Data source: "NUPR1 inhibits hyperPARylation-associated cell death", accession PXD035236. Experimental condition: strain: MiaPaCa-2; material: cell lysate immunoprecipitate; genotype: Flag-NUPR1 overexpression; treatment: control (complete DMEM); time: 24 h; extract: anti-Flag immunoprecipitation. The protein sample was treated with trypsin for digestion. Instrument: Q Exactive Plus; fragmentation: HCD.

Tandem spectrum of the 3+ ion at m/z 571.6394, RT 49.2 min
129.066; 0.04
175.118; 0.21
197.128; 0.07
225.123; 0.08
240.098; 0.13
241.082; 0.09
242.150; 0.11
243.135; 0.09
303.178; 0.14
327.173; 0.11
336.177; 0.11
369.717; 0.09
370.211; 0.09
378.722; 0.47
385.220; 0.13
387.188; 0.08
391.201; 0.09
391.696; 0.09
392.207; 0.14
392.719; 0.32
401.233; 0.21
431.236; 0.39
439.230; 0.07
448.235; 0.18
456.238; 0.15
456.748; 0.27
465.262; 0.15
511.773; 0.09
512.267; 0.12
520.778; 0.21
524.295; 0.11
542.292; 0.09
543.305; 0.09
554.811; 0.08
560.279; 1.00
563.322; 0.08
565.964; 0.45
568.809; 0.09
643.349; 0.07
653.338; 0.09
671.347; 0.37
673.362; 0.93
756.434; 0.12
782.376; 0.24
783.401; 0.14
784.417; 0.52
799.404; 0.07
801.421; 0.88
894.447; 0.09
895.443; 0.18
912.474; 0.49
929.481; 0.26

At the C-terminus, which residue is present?
R = arginine.

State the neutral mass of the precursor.
Neutral mass: 1711.896 Da; formula: (m/z − 1.00728) × 3.

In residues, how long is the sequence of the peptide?
13 residues in total.

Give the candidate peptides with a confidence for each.
RKQEELQQLEQQR, 0.99

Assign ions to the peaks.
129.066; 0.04 ?
175.118; 0.21 y1
197.128; 0.07 ?
225.123; 0.08 int. EL-H2O
240.098; 0.13 ?
241.082; 0.09 ?
242.150; 0.11 int. LQ
243.135; 0.09 int. EL
303.178; 0.14 y2
327.173; 0.11 b5-H2O²⁺
336.177; 0.11 b5²⁺
369.717; 0.09 ?
370.211; 0.09 int. LQQ
378.722; 0.47 ?
385.220; 0.13 ?
387.188; 0.08 ?
391.201; 0.09 ?
391.696; 0.09 ?
392.207; 0.14 y6-H2O²⁺
392.719; 0.32 b6²⁺
401.233; 0.21 ?
431.236; 0.39 y3
439.230; 0.07 ?
448.235; 0.18 b7-NH3²⁺
456.238; 0.15 y7-H2O²⁺
456.748; 0.27 b7²⁺
465.262; 0.15 ?
511.773; 0.09 b8-H2O²⁺
512.267; 0.12 b8-NH3²⁺
520.778; 0.21 b8²⁺
524.295; 0.11 b4-H2O
542.292; 0.09 ?
543.305; 0.09 ?
554.811; 0.08 ?
560.279; 1.00 y4
563.322; 0.08 ?
565.964; 0.45 precursor-NH3³⁺
568.809; 0.09 b9-NH3²⁺
643.349; 0.07 a5
653.338; 0.09 b5-H2O
671.347; 0.37 b5
673.362; 0.93 y5
756.434; 0.12 ?
782.376; 0.24 ?
783.401; 0.14 ?
784.417; 0.52 ?
799.404; 0.07 ?
801.421; 0.88 y6
894.447; 0.09 ?
895.443; 0.18 ?
912.474; 0.49 ?
929.481; 0.26 y7